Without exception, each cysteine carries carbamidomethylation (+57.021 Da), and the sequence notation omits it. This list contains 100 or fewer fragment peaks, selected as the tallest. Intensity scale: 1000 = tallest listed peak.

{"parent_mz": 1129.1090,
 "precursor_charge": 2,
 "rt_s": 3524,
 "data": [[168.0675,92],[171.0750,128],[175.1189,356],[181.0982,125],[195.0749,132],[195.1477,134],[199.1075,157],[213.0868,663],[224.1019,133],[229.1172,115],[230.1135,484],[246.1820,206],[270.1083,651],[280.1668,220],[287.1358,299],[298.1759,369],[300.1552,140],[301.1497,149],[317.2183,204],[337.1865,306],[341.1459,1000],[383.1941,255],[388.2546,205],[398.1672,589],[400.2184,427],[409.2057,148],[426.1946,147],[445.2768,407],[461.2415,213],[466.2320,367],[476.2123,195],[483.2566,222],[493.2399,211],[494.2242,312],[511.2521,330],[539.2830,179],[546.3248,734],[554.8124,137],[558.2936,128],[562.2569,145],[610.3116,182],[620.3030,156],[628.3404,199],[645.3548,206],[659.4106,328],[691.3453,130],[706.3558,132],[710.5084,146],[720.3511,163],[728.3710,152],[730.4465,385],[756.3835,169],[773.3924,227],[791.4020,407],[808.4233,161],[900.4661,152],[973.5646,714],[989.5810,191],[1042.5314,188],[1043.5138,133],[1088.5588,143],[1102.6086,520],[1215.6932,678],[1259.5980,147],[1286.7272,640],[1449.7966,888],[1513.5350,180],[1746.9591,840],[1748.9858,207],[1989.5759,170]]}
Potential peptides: {"LGPDQPTVYALEGSVAITGAAVK": "almost certain"}
Modifications: none
Calculated monoisotopic mass: 2256.2002 Da
Precursor mass error: +1.5 ppm
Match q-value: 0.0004
Stretches of unproven order: L1-D4, P6-V8, G13-V15, V22-K23
Peak annotations: 341.1459 is internal PDQ, 1449.7966 is y15, 1746.9591 is y18, 546.3248 is y6, 973.5646 is y11, 1215.6932 is y13, 213.0868 is internal PD, 270.1083 is internal GPD, 1286.7272 is y14, 398.1672 is internal GPDQ, 1102.6086 is y12, 230.1135 is internal TGA, 791.4020 is b8-NH3, 445.2768 is y5, 730.4465 is y8, 298.1759 is internal PTV, 511.2521 is b5, 659.4106 is y7, 494.2242 is b5-NH3, 383.1941 is b4, 483.2566 is a5, 280.1668 is internal PTV-H2O, 461.2415 is internal PTVY, 493.2399 is b5-H2O, 246.1820 is y2, 388.2546 is y4, 317.2183 is y3, 1042.5314 is b10, 808.4233 is b8, 199.1075 is internal PT, 301.1497 is internal TGAA, 300.1552 is internal LEG, 691.3453 is b7-H2O, 181.0982 is internal PT-H2O

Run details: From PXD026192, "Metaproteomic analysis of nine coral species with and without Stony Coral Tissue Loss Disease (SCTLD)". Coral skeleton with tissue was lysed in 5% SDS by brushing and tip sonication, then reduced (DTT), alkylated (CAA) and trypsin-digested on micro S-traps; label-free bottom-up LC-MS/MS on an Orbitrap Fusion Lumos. The sample: organism: Meandrina meandrites; material: coral nubbin (tissue with skeleton). Peptides were generated by digestion with trypsin. Source instrument: Orbitrap Fusion Lumos.